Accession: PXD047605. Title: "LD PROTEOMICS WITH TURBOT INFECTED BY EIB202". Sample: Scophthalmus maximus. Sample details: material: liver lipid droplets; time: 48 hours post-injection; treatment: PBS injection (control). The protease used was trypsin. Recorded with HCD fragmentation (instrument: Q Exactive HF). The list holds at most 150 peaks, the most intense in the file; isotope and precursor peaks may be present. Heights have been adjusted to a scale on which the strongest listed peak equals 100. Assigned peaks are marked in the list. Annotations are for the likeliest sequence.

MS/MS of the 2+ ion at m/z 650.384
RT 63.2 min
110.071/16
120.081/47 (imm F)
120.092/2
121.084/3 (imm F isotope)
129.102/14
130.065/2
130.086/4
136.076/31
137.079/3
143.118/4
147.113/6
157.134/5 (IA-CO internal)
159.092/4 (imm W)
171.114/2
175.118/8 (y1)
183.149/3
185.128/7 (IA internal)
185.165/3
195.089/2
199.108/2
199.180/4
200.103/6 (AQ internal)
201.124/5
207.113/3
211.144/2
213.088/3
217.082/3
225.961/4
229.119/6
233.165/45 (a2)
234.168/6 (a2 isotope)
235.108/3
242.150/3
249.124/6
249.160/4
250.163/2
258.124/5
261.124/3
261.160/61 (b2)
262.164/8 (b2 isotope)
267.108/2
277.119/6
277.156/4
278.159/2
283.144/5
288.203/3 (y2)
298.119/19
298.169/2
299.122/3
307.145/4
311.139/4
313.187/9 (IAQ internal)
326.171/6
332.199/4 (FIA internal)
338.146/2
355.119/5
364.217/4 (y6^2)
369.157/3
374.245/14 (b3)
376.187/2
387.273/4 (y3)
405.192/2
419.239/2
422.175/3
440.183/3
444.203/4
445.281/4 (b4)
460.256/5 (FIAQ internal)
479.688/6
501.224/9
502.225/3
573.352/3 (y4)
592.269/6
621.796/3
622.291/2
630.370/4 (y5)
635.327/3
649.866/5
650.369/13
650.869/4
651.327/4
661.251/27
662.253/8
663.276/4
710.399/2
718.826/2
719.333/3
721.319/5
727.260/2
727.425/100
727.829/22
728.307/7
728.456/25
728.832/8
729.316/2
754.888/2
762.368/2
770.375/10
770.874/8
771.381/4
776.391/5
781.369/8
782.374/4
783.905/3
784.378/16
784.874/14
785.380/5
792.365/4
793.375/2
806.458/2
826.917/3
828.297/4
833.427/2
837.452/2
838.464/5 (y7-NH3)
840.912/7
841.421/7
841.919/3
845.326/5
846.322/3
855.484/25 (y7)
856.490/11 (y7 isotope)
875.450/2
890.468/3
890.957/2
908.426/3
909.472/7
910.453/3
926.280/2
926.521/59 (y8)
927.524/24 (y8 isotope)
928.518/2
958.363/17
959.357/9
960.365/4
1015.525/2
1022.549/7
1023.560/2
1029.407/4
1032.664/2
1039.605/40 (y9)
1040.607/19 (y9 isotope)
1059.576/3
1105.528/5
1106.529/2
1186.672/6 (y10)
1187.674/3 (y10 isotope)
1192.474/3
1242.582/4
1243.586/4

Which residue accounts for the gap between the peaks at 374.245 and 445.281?
The residue mass of alanine (A) is 71.037, which matches the gap of 71.036.

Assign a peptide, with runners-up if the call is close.
  IFIAQPGWVLR (99%)

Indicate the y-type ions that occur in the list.
y1, y2, y3, y4, y5, y6, y7, y8, y9 and y10.

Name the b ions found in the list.
b2, b3 and b4.